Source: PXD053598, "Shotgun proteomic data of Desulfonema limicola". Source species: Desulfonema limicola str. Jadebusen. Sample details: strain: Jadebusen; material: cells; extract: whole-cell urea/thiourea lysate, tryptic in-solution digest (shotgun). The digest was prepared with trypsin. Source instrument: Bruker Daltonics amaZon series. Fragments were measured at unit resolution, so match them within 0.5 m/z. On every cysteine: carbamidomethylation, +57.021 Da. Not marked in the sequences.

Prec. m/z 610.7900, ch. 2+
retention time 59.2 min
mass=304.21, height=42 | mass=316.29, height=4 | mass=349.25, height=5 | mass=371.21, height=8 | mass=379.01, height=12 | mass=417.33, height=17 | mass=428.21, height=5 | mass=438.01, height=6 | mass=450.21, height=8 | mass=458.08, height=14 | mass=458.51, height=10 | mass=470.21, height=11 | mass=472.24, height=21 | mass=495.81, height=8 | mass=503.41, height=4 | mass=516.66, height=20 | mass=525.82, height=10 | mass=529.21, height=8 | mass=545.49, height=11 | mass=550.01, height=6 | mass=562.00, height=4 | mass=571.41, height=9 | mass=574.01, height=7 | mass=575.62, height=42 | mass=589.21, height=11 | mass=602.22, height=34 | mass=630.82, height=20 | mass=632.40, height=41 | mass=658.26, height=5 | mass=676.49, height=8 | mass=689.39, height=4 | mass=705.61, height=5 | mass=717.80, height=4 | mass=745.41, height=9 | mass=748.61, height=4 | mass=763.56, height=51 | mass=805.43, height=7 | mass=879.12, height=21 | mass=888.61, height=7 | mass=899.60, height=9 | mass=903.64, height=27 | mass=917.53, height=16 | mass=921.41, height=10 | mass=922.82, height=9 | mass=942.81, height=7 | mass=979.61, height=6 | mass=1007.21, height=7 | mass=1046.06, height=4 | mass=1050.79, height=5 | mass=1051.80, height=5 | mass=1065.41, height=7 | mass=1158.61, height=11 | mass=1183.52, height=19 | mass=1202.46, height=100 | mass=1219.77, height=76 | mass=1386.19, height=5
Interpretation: AVESAMSQIER [99%]
Theoretical neutral mass: 1219.5867 Da | Mass error: -17.4 ppm | Share of listed intensity explained: 43% | Bond coverage: 8 of 10 | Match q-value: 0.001 | Taxon: Desulfonema limicola | Measured neutral mass: 1219.565 Da | Order taken from the database: S4-A5, E10-R11
Ions assigned:
mass=304.21, height=42 = y2 | mass=316.29, height=4 = none | mass=349.25, height=5 = none | mass=371.21, height=8 = none | mass=379.01, height=12 = none | mass=417.33, height=17 = y3 | mass=428.21, height=5 = none | mass=438.01, height=6 = none | mass=450.21, height=8 = none | mass=458.08, height=14 = b5 | mass=458.51, height=10 = none | mass=470.21, height=11 = none | mass=472.24, height=21 = none | mass=495.81, height=8 = none | mass=503.41, height=4 = none | mass=516.66, height=20 = none | mass=525.82, height=10 = y9++ | mass=529.21, height=8 = none | mass=545.49, height=11 = y4 | mass=550.01, height=6 = none | mass=562.00, height=4 = none | mass=571.41, height=9 = b6-H2O | mass=574.01, height=7 = none | mass=575.62, height=42 = y10++ | mass=589.21, height=11 = b6 | mass=602.22, height=34 = p-H2O++ | mass=630.82, height=20 = none | mass=632.40, height=41 = y5 | mass=658.26, height=5 = b7-H2O | mass=676.49, height=8 = b7 | mass=689.39, height=4 = none | mass=705.61, height=5 = none | mass=717.80, height=4 = none | mass=745.41, height=9 = y6-H2O | mass=748.61, height=4 = none | mass=763.56, height=51 = y6 | mass=805.43, height=7 = none | mass=879.12, height=21 = none | mass=888.61, height=7 = none | mass=899.60, height=9 = b9-H2O | mass=903.64, height=27 = y8-H2O | mass=917.53, height=16 = b9 | mass=921.41, height=10 = y8 | mass=922.82, height=9 = none | mass=942.81, height=7 = none | mass=979.61, height=6 = none | mass=1007.21, height=7 = none | mass=1046.06, height=4 = none | mass=1050.79, height=5 = none | mass=1051.80, height=5 = none | mass=1065.41, height=7 = none | mass=1158.61, height=11 = none | mass=1183.52, height=19 = none | mass=1202.46, height=100 = none | mass=1219.77, height=76 = none | mass=1386.19, height=5 = none